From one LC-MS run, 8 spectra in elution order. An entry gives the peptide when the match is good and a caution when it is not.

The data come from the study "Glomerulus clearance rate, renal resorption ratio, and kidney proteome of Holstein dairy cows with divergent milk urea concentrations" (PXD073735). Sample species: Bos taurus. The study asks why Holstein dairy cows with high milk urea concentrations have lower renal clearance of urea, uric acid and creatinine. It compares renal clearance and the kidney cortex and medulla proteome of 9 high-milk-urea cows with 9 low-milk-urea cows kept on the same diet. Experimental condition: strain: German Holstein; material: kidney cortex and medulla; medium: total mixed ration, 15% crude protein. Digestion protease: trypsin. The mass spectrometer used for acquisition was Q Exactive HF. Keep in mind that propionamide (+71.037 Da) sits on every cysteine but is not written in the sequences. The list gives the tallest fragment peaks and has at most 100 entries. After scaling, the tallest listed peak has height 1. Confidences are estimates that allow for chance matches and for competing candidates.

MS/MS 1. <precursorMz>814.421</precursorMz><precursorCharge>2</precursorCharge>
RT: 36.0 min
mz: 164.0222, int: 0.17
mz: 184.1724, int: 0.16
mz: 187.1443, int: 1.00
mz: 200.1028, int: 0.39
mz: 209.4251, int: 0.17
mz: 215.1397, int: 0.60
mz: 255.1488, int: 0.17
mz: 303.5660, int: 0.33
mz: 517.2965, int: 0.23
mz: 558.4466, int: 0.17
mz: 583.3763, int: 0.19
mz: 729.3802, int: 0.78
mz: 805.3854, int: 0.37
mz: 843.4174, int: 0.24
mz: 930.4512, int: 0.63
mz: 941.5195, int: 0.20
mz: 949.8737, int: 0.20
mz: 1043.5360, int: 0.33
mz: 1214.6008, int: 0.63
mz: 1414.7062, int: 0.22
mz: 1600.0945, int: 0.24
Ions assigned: 517.2965 -> y5 | 729.3802 -> y7 | 843.4174 -> y8 | 930.4512 -> y9 | 1043.5360 -> y10 | 1214.6008 -> y12 | 215.1397 -> b2 | 187.1443 -> a2 | 200.1028 -> int AQ
Proposed sequence: TIAQGNLSNPDVQ[Deamidated]AAK
Estimated confidence: 85%
Lower-ranked matches: other 15%
Explained intensity: 65%
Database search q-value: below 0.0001

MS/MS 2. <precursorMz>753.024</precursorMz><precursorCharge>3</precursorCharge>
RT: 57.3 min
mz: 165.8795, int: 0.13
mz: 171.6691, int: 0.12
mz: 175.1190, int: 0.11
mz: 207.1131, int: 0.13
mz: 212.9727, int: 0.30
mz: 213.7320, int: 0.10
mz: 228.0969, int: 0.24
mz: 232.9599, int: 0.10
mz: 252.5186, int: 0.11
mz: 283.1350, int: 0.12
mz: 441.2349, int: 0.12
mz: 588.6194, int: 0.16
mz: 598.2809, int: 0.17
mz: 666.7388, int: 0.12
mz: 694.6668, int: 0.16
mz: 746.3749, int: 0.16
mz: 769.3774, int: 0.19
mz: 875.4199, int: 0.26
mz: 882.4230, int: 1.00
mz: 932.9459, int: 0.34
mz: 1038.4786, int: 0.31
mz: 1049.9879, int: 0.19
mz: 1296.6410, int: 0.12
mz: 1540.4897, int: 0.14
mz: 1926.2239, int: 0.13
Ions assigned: 175.1190 -> y1 | 746.3749 -> y6 | 875.4199 -> y7 | 1038.4786 -> y8 | 769.3774 -> y12²⁺ | 882.4230 -> y14²⁺ | 932.9459 -> y15²⁺ | 1049.9879 -> y17²⁺ | 228.0969 -> b3-H2O
Proposed sequence: GTSFTPEELEKYQ[Deamidated]QLNSER
Estimated confidence: 80%
Lower-ranked matches: other 20%

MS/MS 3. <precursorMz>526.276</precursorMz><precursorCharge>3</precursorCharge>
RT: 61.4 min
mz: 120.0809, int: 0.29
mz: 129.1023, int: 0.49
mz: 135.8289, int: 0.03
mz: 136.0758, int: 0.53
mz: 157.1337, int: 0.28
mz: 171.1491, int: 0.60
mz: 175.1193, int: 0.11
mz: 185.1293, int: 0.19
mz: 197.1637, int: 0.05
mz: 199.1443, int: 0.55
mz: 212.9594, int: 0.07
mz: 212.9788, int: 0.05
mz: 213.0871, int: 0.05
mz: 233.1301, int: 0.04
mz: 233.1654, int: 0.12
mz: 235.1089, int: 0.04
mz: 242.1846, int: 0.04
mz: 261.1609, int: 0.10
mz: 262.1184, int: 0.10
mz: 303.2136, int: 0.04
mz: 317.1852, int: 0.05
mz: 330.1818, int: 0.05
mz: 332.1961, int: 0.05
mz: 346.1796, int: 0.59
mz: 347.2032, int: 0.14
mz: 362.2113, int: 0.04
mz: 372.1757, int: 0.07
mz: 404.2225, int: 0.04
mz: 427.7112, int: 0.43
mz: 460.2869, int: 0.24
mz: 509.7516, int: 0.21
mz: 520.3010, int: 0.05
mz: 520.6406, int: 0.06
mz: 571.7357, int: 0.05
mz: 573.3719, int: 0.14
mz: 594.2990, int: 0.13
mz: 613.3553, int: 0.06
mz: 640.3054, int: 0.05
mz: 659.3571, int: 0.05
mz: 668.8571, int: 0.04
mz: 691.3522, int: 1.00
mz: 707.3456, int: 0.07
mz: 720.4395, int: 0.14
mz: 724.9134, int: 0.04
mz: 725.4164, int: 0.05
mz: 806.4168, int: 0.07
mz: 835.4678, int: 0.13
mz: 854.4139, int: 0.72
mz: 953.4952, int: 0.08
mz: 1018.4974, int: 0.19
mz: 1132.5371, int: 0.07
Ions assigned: 303.2136 -> y2 | 707.3456 -> y5 | 806.4168 -> y6 | 1018.4974 -> y8 | 509.7516 -> y8²⁺ | 1132.5371 -> y9 | 640.3054 -> y10²⁺ | 185.1293 -> b2 | 129.1023 -> y1-H2O | 157.1337 -> a2 | 120.0809 -> Imm-F
Proposed sequence: LALFNPDVSW[Oxidation]DRK
Estimated confidence: 50%
Lower-ranked matches: LALFNP[Oxidation]DVSWDRK 15%; other 35%
Same sequence; the site is what is uncertain.

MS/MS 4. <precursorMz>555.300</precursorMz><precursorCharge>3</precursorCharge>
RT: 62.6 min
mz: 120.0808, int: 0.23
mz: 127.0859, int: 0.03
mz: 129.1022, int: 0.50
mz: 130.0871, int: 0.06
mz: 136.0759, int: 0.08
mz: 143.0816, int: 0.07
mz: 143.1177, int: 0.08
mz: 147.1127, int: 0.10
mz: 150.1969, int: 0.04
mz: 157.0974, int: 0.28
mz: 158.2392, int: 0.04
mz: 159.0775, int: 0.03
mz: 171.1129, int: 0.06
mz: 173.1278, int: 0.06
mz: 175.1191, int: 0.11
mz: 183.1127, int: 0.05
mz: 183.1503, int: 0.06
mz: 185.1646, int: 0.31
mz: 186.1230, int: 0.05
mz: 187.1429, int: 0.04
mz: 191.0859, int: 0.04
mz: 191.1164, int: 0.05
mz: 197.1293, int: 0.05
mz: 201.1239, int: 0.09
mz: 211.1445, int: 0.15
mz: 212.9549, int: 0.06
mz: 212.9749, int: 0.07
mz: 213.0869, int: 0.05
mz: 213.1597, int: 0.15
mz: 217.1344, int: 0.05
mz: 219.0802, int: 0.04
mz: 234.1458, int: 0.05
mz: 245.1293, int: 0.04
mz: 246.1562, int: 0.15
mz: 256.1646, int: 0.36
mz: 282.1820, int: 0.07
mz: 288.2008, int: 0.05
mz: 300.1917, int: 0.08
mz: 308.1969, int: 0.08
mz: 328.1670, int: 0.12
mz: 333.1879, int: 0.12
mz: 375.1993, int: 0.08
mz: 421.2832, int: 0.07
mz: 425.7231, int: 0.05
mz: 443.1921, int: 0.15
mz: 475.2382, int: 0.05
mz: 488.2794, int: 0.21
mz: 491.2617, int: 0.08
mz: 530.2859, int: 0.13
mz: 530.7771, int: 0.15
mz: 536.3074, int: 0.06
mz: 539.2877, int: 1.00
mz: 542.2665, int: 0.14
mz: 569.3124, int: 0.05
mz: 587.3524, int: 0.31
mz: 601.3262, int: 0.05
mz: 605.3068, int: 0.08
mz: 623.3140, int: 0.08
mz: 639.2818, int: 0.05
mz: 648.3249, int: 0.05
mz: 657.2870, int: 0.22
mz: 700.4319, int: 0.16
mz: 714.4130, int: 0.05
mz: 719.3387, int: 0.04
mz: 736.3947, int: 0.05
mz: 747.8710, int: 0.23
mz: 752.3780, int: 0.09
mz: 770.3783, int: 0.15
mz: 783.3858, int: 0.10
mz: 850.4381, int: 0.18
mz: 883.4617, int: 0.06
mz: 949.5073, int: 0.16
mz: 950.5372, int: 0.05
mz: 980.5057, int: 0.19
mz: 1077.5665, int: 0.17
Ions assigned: 147.1127 -> y1 | 234.1458 -> y2 | 542.2665 -> y5 | 657.2870 -> y6 | 770.3783 -> y7 | 883.4617 -> y8 | 980.5057 -> y9 | 1077.5665 -> y10 | 539.2877 -> y10²⁺ | 648.3249 -> y12²⁺ | 157.0974 -> b2 | 256.1646 -> b3 | 130.0871 -> y1-NH3 | 639.2818 -> y6-H2O | 752.3780 -> y7-H2O | 530.2859 -> y10-H2O²⁺ | 530.7771 -> y10-NH3²⁺ | 569.3124 -> b6-H2O | 129.1022 -> a2 | 173.1278 -> int LS-CO | 183.1127 -> int LS-H2O | 183.1503 -> int PI-CO | 185.1646 -> int VL-CO | 191.0859 -> int SM-CO | 201.1239 -> int LS | 211.1445 -> int PI | 213.1597 -> int VL | 219.0802 -> int SM | 282.1820 -> int VLS-H2O | 300.1917 -> int VLS | 308.1969 -> int PPI | 421.2832 -> int PPII | 536.3074 -> int PPIIN[Deamidated]
Proposed sequence: GVVLSMPPIIN[Deamidated]GNHSK
Estimated confidence: 99%
Lower-ranked matches: n/a
Explained intensity: 57%
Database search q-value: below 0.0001

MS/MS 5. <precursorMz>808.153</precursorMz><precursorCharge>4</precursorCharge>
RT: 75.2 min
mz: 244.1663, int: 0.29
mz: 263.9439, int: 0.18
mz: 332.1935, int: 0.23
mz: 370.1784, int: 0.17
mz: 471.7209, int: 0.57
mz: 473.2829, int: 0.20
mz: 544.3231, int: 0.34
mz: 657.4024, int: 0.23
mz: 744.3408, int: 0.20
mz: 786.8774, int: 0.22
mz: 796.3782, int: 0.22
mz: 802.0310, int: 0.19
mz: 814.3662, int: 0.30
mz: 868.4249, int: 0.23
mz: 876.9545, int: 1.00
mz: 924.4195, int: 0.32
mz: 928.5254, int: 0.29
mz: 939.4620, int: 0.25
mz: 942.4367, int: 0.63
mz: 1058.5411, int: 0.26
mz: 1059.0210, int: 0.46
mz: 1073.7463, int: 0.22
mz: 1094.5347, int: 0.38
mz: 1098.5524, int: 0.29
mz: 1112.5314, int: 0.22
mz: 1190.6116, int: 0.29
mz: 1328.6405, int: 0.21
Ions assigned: 332.1935 -> y3 | 928.5254 -> y10 | 876.9545 -> y17²⁺ | 1058.5411 -> y20²⁺ | 814.3662 -> b7 | 942.4367 -> b8 | 471.7209 -> b8²⁺ | 1112.5314 -> b10 | 786.8774 -> b14²⁺ | 868.4249 -> y17-NH3²⁺ | 796.3782 -> b7-H2O | 924.4195 -> b8-H2O | 1094.5347 -> b10-H2O
Proposed sequence: ETFHDIAQVASEFPEAQHYVGGNAALIGQK via the M+2 peak
Estimated confidence: 60%
Lower-ranked matches: other 40%

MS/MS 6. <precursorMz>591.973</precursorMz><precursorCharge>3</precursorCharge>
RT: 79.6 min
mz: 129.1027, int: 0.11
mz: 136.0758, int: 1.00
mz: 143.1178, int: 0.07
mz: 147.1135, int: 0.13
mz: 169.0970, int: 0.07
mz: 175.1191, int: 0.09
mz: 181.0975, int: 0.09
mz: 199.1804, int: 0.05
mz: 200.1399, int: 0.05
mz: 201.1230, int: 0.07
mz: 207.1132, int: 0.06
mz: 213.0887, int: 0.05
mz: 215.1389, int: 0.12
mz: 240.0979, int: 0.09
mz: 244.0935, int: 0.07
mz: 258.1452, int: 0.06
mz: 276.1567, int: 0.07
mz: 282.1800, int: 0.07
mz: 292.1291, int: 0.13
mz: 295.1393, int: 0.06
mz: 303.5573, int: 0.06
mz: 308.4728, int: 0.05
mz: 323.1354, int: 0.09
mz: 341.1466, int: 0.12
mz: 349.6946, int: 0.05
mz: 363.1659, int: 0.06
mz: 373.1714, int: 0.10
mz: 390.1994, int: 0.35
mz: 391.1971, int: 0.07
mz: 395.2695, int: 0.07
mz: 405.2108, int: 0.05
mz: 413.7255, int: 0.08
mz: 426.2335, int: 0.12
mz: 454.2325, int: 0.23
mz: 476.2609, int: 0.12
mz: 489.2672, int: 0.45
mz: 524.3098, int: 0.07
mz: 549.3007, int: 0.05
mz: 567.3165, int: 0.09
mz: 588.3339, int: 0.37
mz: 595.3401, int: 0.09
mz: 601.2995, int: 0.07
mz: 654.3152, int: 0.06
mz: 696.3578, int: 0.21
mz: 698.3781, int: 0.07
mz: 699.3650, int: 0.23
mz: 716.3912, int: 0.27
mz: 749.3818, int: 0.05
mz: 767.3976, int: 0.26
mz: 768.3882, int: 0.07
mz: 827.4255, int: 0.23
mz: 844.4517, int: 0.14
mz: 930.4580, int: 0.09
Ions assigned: 147.1135 -> y1 | 276.1567 -> y2 | 390.1994 -> y3 | 489.2672 -> y4 | 588.3339 -> y5 | 716.3912 -> y6 | 844.4517 -> y7 | 341.1466 -> b4 | 454.2325 -> b5 | 567.3165 -> b6 | 696.3578 -> b7 | 767.3976 -> b8 | 930.4580 -> b9 | 129.1027 -> y1-H2O | 258.1452 -> y2-H2O | 373.1714 -> y3-NH3 | 698.3781 -> y6-H2O | 699.3650 -> y6-NH3 | 349.6946 -> y6-H2O²⁺ | 827.4255 -> y7-NH3 | 413.7255 -> y7-H2O²⁺ | 323.1354 -> b4-H2O | 549.3007 -> b6-H2O | 749.3818 -> b8-H2O | 426.2335 -> a5 | 169.0970 -> int PA | 244.0935 -> int NE | 282.1800 -> int PAL | 292.1291 -> int YQ | 363.1659 -> int AYQ | 395.2695 -> int PALL | 524.3098 -> int PALLE | 136.0758 -> Imm-Y
Proposed sequence: N[Deamidated]GPALLEAYQQVVNEK
Estimated confidence: 98%
Lower-ranked matches: n/a
Explained intensity: 80%
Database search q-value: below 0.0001

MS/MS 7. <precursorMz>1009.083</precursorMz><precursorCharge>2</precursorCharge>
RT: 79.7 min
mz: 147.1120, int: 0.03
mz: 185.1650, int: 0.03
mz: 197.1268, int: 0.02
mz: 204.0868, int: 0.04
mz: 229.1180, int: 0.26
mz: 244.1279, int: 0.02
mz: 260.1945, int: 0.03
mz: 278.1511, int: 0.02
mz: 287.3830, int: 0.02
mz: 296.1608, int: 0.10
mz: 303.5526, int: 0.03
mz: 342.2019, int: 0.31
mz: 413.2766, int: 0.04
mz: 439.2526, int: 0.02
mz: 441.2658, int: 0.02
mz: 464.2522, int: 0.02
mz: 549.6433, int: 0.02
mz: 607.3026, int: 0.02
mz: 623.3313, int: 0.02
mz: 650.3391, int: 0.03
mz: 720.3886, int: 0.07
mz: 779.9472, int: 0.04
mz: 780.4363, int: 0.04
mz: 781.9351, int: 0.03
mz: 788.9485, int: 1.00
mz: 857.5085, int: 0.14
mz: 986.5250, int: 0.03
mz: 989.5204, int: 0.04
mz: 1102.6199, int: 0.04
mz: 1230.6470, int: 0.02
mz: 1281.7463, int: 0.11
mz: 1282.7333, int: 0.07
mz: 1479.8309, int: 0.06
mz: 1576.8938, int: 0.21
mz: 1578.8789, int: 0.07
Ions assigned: 147.1120 -> y1 | 260.1945 -> y2 | 857.5085 -> y8 | 1281.7463 -> y12 | 1479.8309 -> y14 | 1576.8938 -> y15 | 788.9485 -> y15²⁺ | 229.1180 -> b2 | 342.2019 -> b3 | 441.2658 -> b4 | 779.9472 -> y15-H2O²⁺ | 780.4363 -> y15-NH3²⁺ | 413.2766 -> a4 | 197.1268 -> int VP | 278.1511 -> int PPT-H2O | 296.1608 -> int PPT | 439.2526 -> int ELVP | 464.2522 -> int PPTPA
Proposed sequence: VELVPPTPAE[Methyl]IPTAIQSLK
Estimated confidence: 35%
Lower-ranked matches: other 65%

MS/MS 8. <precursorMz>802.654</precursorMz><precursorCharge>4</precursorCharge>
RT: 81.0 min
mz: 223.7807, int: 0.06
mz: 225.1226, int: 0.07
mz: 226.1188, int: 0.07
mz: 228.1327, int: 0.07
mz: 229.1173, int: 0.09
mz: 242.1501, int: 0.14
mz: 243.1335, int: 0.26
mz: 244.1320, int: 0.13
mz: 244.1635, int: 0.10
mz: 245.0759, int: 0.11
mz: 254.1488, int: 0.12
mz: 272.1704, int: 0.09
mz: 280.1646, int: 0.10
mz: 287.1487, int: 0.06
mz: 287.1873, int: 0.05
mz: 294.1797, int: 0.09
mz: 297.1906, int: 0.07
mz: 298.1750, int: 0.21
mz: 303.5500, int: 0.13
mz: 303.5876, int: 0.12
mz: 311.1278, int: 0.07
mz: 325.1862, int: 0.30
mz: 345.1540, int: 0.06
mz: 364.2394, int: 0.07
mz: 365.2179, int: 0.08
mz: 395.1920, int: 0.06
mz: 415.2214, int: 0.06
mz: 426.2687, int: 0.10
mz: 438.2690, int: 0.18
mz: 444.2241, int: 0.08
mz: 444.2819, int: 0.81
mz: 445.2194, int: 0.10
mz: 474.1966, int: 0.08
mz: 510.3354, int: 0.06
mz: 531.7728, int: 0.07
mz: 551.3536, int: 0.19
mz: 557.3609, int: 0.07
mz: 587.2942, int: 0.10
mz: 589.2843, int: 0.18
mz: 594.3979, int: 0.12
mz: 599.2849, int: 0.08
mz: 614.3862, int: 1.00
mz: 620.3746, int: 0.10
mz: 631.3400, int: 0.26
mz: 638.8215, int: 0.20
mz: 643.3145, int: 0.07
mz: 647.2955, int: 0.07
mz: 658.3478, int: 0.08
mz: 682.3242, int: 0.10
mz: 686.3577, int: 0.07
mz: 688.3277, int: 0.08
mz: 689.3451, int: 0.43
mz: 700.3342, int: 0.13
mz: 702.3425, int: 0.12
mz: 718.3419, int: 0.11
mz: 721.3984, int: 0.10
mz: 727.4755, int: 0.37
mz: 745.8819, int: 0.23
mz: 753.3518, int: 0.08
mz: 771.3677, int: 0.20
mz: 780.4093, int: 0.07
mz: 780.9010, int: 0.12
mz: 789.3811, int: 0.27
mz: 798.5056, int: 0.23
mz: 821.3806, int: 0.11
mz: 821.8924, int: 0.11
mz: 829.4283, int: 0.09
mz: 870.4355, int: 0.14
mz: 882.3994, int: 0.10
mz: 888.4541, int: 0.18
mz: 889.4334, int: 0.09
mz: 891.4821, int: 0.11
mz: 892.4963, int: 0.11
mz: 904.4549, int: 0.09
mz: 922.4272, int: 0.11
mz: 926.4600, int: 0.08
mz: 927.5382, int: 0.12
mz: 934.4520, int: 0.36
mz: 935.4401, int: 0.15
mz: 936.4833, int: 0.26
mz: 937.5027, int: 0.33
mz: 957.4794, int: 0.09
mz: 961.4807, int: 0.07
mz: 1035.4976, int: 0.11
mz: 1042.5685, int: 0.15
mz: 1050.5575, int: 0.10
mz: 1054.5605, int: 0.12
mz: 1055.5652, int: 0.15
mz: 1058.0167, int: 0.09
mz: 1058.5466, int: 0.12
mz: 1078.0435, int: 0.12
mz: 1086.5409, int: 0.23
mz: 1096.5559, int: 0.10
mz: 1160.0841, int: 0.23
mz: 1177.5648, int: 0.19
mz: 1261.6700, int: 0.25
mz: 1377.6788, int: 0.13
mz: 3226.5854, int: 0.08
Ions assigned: 444.2819 -> y4 | 557.3609 -> y5 | 614.3862 -> y6 | 727.4755 -> y7 | 364.2394 -> y7²⁺ | 798.5056 -> y8 | 927.5382 -> y9 | 1042.5685 -> y10 | 1086.5409 -> y21²⁺ | 1160.0841 -> y22²⁺ | 647.2955 -> b6 | 718.3419 -> b7 | 789.3811 -> b8 | 888.4541 -> b9 | 1035.4976 -> b10 | 426.2687 -> y4-H2O | 1078.0435 -> y21-NH3²⁺ | 298.1750 -> b3-H2O | 700.3342 -> b7-H2O | 771.3677 -> b8-H2O | 870.4355 -> b9-H2O | 242.1501 -> int AAV
Proposed sequence: TTIEAMAAVFGGTQSLHTNSFDEALGLPTVK via the M+1 peak
Estimated confidence: 90%
Lower-ranked matches: n/a
Explained intensity: 35%
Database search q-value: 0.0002